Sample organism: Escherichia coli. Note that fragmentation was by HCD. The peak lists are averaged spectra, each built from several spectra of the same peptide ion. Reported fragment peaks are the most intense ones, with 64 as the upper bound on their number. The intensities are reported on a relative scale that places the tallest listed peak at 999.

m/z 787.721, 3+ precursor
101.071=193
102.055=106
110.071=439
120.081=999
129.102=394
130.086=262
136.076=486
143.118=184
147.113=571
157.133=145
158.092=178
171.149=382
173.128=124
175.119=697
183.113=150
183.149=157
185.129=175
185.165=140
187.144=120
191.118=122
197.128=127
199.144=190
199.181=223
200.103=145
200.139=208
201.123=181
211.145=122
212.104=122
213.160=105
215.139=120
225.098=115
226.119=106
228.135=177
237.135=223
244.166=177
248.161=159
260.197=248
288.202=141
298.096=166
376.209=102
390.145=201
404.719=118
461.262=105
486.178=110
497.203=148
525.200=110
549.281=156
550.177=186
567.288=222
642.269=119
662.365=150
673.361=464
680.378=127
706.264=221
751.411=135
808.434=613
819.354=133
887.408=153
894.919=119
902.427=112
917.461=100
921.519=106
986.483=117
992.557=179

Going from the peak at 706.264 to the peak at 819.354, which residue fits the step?
Observed 113.090, residue mass 113.084, matched to leucine or isoleucine (L/I).

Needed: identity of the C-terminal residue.
Methionine, symbol M.

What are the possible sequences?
{"VHSAATIAGIAFANAFLGVC(+57.02)HSM(+15.99)": 0.99}

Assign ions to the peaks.
y1-CH4SO at 102.06, immonium H at 110.07, immonium F at 120.08, b2 at 237.14, b8^2 at 376.21, y3 at 390.15, b9^2 at 404.72, b10^2 at 461.26, y4-CH4SO at 486.18, b6-H2O at 549.28, y4 at 550.18, b6 at 567.29, y6-CH4SO at 642.27, b7-H2O at 662.37, b7 at 680.38, y6 at 706.26, b8 at 751.41, b9 at 808.43, y7 at 819.35, y8-CH4SO at 902.43, b10 at 921.52, b11 at 992.56